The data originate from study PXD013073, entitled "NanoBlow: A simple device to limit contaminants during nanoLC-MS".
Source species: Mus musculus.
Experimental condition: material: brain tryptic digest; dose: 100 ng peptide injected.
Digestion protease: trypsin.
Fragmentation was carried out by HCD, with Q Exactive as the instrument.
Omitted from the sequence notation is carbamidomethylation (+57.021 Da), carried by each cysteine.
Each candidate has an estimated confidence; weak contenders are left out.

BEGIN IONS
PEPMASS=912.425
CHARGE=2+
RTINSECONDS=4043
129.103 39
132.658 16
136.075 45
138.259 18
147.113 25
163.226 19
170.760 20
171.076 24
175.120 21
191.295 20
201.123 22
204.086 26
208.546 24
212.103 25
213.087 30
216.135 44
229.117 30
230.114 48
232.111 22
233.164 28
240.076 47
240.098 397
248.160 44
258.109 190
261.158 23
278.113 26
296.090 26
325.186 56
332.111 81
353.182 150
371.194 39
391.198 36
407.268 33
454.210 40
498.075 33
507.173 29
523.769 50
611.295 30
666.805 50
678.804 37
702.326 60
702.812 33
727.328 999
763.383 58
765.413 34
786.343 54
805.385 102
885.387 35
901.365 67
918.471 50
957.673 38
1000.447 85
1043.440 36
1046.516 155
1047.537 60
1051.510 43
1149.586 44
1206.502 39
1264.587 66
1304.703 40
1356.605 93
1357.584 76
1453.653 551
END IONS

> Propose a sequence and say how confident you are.
(ac)-AGSLPPCVVDCGTGYTK
How sure: 99%
Also possible: n/a

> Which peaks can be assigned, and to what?
y1-H2O at 129.103 | immonium Y at 136.075 | y1 at 147.113 | b2 at 171.076 | int. SL at 201.123 | a3 at 230.114 | b3-H2O at 240.098 | y2 at 248.160 | b3 at 258.109 | b4-H2O at 353.182 | b4 at 371.194 | int. PPCV at 454.210 | y12(2+) at 678.804 | y13(2+) at 727.328 | y7 at 786.343 | y8 at 901.365 | y9 at 1000.447 | b13 at 1356.605 | y13 at 1453.653

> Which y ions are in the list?
y1, y2, y7, y8, y9, y12 and y13.

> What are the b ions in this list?
b2, b3, b4 and b13.

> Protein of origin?
Actin-related protein 3B (Actr3b, Q641P0), residues 2 to 18.